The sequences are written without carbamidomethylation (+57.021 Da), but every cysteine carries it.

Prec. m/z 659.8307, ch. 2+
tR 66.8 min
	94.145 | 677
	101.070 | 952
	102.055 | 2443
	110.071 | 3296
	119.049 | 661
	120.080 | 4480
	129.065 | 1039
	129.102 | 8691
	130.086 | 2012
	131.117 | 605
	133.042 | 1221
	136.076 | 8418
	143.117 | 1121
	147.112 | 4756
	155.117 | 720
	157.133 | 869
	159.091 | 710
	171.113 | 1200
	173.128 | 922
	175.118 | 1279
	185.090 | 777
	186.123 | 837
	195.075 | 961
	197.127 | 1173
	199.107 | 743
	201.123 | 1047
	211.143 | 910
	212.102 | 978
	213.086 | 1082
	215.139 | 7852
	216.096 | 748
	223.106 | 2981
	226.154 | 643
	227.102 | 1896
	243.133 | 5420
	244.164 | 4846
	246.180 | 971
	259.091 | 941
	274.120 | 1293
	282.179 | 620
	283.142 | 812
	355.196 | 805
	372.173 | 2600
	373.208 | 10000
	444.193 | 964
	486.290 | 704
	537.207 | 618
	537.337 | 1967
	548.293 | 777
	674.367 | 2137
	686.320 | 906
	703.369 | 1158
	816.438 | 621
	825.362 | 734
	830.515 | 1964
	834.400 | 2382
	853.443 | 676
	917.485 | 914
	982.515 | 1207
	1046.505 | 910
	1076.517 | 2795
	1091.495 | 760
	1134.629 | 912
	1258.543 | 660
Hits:
1. IEELCTSIPEK	highly likely, 95%
Chemical formula: C56H95N13O21S; Calculated mass: 1317.6486 Da; Matched intensity: 45%; Cleavages seen: 7 of 10; Order not shown by the fragments: I1-E2, T6-S7, P9-E10
Ion assignments:
- y3, 373.208
- y1-H2O, 129.102
- a2, 215.139
- b2, 243.133
- y1, 147.112
- y9, 1076.517
- b3, 372.173
- Imm-E, 102.055
- y7, 834.400
- y6, 674.367
- y1-NH3, 130.086
- Imm-C(cam), 133.042
- y3-H2O, 355.196
- y4, 486.290

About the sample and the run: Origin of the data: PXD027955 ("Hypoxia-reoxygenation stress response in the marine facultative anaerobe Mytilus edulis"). The analysed material came from Mytilus edulis. Experimental condition: material: digestive gland mitochondria; extract: phosphoprotein enrichment; treatment: normoxic control. Proteolytic enzyme: trypsin. The peptides were measured on Q Exactive.